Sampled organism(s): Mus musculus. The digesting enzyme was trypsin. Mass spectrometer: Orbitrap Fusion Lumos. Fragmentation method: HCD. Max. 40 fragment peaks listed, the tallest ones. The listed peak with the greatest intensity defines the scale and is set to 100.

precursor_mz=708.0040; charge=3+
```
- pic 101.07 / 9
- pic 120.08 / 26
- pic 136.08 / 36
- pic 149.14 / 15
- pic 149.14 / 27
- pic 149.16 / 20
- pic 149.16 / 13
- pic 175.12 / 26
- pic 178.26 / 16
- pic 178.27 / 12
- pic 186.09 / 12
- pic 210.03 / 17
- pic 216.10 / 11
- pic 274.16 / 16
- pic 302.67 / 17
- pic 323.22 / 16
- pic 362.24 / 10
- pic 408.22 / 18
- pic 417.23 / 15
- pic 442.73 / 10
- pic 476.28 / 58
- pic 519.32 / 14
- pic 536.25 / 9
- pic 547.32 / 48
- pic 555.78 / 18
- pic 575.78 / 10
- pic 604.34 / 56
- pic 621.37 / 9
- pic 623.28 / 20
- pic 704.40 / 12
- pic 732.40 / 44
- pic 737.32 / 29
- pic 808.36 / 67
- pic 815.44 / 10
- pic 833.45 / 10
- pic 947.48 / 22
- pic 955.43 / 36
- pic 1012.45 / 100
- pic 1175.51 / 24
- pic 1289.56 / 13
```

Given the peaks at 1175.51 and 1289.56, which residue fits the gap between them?
They sit 114.05 apart, and that matches asparagine (N) (residue mass 114.04).

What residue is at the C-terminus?
Arginine (R).

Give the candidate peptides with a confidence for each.
(+304.21)-GNAGQTNYGFANSTMER [0.99]

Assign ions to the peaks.
101.07 imm(Q)
120.08 imm(F)
136.08 imm(Y)
175.12 y1
186.09 int(NA)
216.10 int(TN)
362.24 b1
476.28 b2
519.32 a3
536.25 y4
547.32 b3
604.34 b4
623.28 y5
704.40 a5
732.40 b5
737.32 y6
808.36 y7
815.44 b6-H2O
833.45 b6
947.48 b7
955.43 y8
1012.45 y9
1175.51 y10
1289.56 y11

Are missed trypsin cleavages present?
None present.

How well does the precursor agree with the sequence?
Calc. m/z 708.0029, error +1.5 ppm.

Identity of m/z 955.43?
It is y8 at m/z 955.43: the last 8 residues (FANSTMER), charge 1+.

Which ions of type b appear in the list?
b1, b2, b3, b4, b5, b6 and b7.